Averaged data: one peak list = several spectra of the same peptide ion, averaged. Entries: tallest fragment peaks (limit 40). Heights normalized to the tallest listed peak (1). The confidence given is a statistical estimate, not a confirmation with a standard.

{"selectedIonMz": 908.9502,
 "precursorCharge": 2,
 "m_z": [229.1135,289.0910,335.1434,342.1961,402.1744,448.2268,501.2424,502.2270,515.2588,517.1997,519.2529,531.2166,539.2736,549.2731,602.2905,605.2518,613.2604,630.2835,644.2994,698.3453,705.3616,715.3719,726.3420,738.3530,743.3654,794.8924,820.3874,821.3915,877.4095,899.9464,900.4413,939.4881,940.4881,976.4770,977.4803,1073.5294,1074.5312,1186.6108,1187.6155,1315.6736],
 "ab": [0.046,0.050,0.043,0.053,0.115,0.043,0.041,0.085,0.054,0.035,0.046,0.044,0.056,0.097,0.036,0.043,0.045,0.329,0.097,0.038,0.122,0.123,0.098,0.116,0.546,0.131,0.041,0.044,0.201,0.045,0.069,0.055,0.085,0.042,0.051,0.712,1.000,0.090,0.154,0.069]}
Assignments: {"b2": 229.1135, "y2": 335.1434, "b3": 342.1961, "y3": 448.2268, "b4": 502.2270, "y4": 549.2731, "b5-H2O": 613.2604, "y6": 705.3616, "b6-H2O": 726.3420, "y13 2+": 738.3530, "y14 2+": 794.8924, "y7": 820.3874, "y8": 877.4095, "parent-H2O 2+": 899.9464, "parent-NH3 2+": 900.4413, "b8": 940.4881, "y9": 976.4770, "y9 isotope": 977.4803, "y10": 1073.5294, "y11": 1186.6108, "y12": 1315.6736}
Matches:
- VEIC[Carbamidomethyl]Q[Deamidated]LPVGDGVTLC[Carbamidomethyl]R (99%)
Elemental formula: C76H129N21O26S2
Cleavages seen: 12 of 15

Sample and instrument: This one is from Zea mays. These are CID spectra.